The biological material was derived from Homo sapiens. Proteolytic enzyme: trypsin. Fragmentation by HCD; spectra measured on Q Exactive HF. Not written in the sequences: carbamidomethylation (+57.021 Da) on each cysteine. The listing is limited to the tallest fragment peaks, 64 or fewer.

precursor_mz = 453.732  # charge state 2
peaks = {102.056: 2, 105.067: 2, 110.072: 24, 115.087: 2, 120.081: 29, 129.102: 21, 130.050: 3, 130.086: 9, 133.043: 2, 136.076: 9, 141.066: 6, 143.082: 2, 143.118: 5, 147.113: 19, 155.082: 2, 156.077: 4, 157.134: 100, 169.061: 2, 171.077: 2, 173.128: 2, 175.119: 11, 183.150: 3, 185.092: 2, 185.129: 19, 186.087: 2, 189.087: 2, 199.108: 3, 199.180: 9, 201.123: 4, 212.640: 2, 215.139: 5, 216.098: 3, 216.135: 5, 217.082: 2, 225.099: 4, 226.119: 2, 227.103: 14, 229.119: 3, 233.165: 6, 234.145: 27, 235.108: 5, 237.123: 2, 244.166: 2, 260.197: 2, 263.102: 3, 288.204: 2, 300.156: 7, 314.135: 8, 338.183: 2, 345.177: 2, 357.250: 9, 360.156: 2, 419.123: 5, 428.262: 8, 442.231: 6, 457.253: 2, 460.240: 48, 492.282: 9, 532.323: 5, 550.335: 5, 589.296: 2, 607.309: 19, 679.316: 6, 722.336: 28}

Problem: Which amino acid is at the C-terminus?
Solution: Lysine (K).

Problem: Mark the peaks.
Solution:
  102.056 immonium E
  120.081 immonium F
  129.102 y1-H2O
  130.086 y1-NH3
  147.113 y1
  157.134 a2
  185.129 b2
  189.087 internal ES-CO
  199.108 internal PE-CO
  201.123 internal ID-CO
  216.135 y2-H2O
  217.082 internal ES
  227.103 internal PE
  229.119 internal ID
  234.145 y2
  235.108 internal DF-CO
  263.102 internal DF
  300.156 b3
  314.135 internal PES
  345.177 y3-H2O
  360.156 internal DFP
  442.231 y4-H2O
  460.240 y4
  589.296 y5-H2O
  607.309 y5
  722.336 y6

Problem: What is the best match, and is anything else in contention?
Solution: AIDFPESK (98%)

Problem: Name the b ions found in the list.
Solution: b2 and b3.

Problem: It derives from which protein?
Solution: Prolow-density lipoprotein receptor-related protein 1 (LRP1, Q07954), residues 1748 to 1755.

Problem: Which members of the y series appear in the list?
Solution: y1, y2, y4, y5 and y6.